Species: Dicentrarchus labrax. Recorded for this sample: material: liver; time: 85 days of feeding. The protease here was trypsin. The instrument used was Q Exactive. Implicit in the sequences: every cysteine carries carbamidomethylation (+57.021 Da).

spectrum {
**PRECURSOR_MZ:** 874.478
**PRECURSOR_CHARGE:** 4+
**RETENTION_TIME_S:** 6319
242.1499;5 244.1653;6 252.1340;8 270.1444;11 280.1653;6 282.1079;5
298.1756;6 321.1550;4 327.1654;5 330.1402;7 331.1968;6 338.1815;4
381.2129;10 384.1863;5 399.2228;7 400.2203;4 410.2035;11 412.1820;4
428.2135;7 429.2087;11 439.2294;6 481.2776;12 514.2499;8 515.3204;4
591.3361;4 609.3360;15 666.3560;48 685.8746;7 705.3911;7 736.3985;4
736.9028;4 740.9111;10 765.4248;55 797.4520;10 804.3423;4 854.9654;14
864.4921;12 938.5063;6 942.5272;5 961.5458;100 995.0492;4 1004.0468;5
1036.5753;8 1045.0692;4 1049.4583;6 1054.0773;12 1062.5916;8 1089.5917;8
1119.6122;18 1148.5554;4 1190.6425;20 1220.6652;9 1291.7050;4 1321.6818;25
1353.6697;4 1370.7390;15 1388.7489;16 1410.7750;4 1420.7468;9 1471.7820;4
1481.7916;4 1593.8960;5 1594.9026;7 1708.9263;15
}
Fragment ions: 338.1815 (y2) | 439.2294 (y3) | 609.3360 (y5) | 666.3560 (y6) | 765.4248 (y7) | 864.4921 (y8) | 961.5458 (y9) | 481.2776 (y9 2+) | 1062.5916 (y10) | 1119.6122 (y11) | 1220.6652 (y12) | 1291.7050 (y13) | 1388.7489 (y14) | 591.3361 (b10 2+) | 705.3911 (b12 2+) | 740.9111 (b13 2+) | 1593.8960 (b14) | 797.4520 (b14 2+) | 1708.9263 (b15) | 854.9654 (b15 2+) | 1054.0773 (b19 2+) | 321.1550 (y2-NH3) | 1370.7390 (y14-H2O) | 685.8746 (y14-H2O 2+) | 1471.7820 (y15-H2O) | 736.3985 (y15-H2O 2+) | 1045.0692 (b19-H2O 2+) | 252.1340 (int. TPA-H2O) | 270.1444 (int. TPA) | 280.1653 (int. PSI-H2O) | 298.1756 (int. PSI) | 327.1654 (int. PATG) | 399.2228 (int. PSIT) | 428.2135 (int. PATGT) | 736.9028 (y15-H2O 2+ iso1) | 1594.9026 (b14 iso1)
Match: VKKPIHLSYDIDAIDPSITPATGTPVVGGLTYR (0.99)
Formula: C159H256N40O48
Calculated monoisotopic mass: 3493.8821 Da
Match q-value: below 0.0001
Protein: Arginase (arg1, A0A8C4DTM0)
Measured neutral mass: 3493.883 Da
Order not shown by the fragments: V1-D10, I11-D12, P16-T19, G29-L30, Y32-R33
Likely also present: SGGQVMTFDQLALASPK/2 at m/z 875.45, with 244.1653 (y2) | 330.1402 (b4) | 331.1968 (y3) | 429.2087 (b5) | 515.3204 (y5) | 942.5272 (y9) | 1089.5917 (y10) | 1190.6425 (y11) | 1321.6818 (y12) | 1420.7468 (y13)